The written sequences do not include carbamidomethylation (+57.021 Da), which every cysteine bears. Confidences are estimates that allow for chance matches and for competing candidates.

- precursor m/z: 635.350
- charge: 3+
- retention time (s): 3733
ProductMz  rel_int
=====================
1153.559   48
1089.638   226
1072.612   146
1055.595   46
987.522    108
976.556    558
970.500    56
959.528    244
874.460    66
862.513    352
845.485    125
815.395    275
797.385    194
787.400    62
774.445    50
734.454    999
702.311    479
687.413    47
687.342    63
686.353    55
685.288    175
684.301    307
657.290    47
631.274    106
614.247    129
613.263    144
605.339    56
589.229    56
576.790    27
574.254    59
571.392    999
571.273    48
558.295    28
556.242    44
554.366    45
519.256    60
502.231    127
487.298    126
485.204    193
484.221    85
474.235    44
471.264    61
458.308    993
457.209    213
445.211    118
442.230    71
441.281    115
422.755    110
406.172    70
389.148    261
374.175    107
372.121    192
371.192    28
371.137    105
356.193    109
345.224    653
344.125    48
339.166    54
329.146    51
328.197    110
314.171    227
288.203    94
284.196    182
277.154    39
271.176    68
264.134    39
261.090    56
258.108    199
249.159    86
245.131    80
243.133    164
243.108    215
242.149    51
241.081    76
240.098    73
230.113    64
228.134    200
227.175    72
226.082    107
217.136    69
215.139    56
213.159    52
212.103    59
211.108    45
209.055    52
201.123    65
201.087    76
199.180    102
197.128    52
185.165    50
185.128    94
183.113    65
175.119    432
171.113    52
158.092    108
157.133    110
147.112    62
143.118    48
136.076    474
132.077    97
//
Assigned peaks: -
Likeliest peptide: none found

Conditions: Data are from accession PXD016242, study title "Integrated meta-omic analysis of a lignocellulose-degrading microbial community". The sample was digested using trypsin. Mass spectrometer: Q Exactive. Fragmentation method: HCD.